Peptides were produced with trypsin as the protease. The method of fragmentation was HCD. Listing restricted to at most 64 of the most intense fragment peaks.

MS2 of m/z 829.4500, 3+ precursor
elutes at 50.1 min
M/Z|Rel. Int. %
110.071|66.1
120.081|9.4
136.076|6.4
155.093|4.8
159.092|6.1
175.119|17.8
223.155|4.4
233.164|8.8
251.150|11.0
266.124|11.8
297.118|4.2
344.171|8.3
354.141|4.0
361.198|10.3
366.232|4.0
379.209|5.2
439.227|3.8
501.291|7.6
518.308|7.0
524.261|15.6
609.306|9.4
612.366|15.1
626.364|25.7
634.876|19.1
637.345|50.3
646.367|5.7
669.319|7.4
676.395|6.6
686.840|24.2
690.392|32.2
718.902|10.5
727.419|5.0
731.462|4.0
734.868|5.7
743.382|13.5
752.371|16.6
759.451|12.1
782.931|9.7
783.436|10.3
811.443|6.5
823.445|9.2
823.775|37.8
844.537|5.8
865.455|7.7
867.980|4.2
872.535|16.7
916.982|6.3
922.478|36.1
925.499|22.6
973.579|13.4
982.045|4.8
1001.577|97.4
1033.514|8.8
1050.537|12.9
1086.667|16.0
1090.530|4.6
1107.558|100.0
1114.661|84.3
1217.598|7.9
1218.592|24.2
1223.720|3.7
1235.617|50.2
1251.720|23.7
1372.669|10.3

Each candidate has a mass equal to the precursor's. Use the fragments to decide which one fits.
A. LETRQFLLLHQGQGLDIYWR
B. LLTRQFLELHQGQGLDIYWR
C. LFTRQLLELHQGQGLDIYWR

Result: C, LFTRQLLELHQGQGLDIYWR. Per candidate, the matched b and y ions number 25 for A, 27 for B and 29 for C.

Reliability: near certain
Identified fragments:
| m/z | ion |
|---|---|
| 110.07 | immonium H |
| 120.08 | immonium F |
| 136.08 | immonium Y |
| 159.09 | immonium W |
| 175.12 | y_1 |
| 223.16 | int. LH-CO |
| 233.16 | a_2 |
| 251.15 | int. LH |
| 266.12 | int. HQ |
| 344.17 | y_2-NH3 |
| 361.20 | y_2 |
| 379.21 | int. LHQ |
| 501.29 | b_8++ |
| 518.31 | b_4 |
| 524.26 | y_3 |
| 609.31 | y_10-H2O++ |
| 626.36 | b_10++ |
| 637.35 | y_4 |
| 646.37 | b_5 |
| 686.84 | y_11++ |
| 690.39 | b_11++ |
| 718.90 | b_12++ |
| 734.87 | y_12-NH3++ |
| 743.38 | y_12++ |
| 752.37 | y_5 |
| 759.45 | b_6 |
| 782.93 | b_13++ |
| 783.44 | b_13++ isotope |
| 811.44 | b_14++ |
| 823.45 | precursor-H2O+++ |
| 823.78 | precursor-NH3+++ |
| 844.54 | a_7 |
| 865.46 | y_6 |
| 867.98 | b_15++ |
| 872.54 | b_7 |
| 916.98 | b_16-NH3++ |
| 922.48 | y_7 |
| 925.50 | b_16++ |
| 973.58 | a_8 |
| 982.05 | b_17++ |
| 1001.58 | b_8 |
| 1033.51 | y_8-NH3 |
| 1050.54 | y_8 |
| 1086.67 | a_9 |
| 1090.53 | y_9-NH3 |
| 1107.56 | y_9 |
| 1114.66 | b_9 |
| 1217.60 | y_10-H2O |
| 1218.59 | y_10-NH3 |
| 1223.72 | a_10 |
| 1235.62 | y_10 |
| 1251.72 | b_10 |
| 1372.67 | y_11 |